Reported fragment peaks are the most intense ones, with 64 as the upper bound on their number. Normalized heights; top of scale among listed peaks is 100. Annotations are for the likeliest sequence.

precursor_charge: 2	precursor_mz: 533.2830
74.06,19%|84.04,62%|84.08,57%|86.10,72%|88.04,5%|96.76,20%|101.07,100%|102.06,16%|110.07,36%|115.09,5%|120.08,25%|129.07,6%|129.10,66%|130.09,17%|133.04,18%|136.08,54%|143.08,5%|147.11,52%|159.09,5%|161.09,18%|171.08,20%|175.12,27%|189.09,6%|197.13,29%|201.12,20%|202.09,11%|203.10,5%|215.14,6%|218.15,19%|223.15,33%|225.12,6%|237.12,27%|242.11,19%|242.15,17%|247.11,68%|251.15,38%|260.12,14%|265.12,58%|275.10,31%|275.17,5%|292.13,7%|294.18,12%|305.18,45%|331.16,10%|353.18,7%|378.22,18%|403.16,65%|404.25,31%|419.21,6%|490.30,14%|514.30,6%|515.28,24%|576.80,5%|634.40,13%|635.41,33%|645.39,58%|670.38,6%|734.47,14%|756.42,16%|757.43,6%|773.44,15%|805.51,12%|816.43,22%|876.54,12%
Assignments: 84.04 [immonium E-H2O]; 84.08 [immonium K-NH3]; 86.10 [immonium L/I]; 101.07 [immonium Q]; 102.06 [a1+]; 129.10 [y1-H2O+]; 130.09 [y1-NH3+]; 136.08 [immonium Y]; 147.11 [y1+]; 201.12 [y2-NH3+]; 218.15 [y2+]; 265.12 [a2+]; 275.10 [b2-H2O+]; 305.18 [y3+]; 378.22 [y7-H2O++]; 403.16 [b3-H2O+]; 404.25 [y4+]; 514.30 [y5-H2O+]; 515.28 [y5-NH3+]; 645.39 [y6+]; 773.44 [y7+]
Proposed peptide: EYQIQVSAK
Estimated confidence: 0.99
Modifications: none
Molecular formula: C47H76N12O16
Calculated monoisotopic mass: 1064.5502 Da
Error: +1.1 ppm
Cleavages seen: 6 of 8
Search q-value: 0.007
Protein match: Uncharacterized protein (TRIADDRAFT_63461, B3RIV0)

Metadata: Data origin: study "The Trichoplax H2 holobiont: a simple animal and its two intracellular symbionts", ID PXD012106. Taxonomy: Trichoplax sp. H2. Sample details: material: whole animals. Peptides were produced with trypsin as the protease. For these measurements the instrument was Q Exactive and fragmentation was done by HCD.